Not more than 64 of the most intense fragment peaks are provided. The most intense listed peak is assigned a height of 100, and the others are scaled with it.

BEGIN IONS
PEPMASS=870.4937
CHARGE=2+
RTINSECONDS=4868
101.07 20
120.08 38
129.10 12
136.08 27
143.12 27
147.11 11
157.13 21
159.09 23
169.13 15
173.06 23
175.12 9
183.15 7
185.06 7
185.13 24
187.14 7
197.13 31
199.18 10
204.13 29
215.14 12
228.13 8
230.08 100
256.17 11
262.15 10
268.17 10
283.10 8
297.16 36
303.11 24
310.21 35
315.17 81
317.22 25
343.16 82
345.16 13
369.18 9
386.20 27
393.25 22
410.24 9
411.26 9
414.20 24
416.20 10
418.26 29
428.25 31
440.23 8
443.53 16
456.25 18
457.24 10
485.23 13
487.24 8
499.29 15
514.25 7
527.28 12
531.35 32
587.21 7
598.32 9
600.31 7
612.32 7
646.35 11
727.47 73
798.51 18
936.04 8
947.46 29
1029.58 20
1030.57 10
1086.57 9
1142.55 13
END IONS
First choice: N[Deamidated]GGIIAAIC[Carbamidomethyl]AAPVLTLGK
Estimated confidence: 98%
Alternative assignments: none close
Elemental formula: C77H134N20O23S | Monoisotopic mass: 1738.9651 Da | Intensity explained: 55% | Backbone bonds with an ion: 14 of 17 | Measured neutral mass: 1738.973 Da
Annotated peaks:
  129.10 y1-H2O+
  147.11 y1+
  173.06 b2+
  204.13 y2+
  228.13 int. GGI
  230.08 b3+
  256.17 int. IAA
  268.17 int. APV
  303.11 int. C[Carbamidomethyl]AA
  310.21 int. PVL
  315.17 a4+
  317.22 y3+
  343.16 b4+
  345.16 int. AIC[Carbamidomethyl]
  411.26 int. PVLT
  416.20 int. AAIC[Carbamidomethyl]
  418.26 y4+
  428.25 a5+
  456.25 b5+
  527.28 b6+
  531.35 y5+
  598.32 b7+
  727.47 y7+
  798.51 y8+
  1029.58 y10+

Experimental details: Sample conditions: material: cell pellet. Protease for the digest: trypsin. Mass spectrometer used: Q Exactive.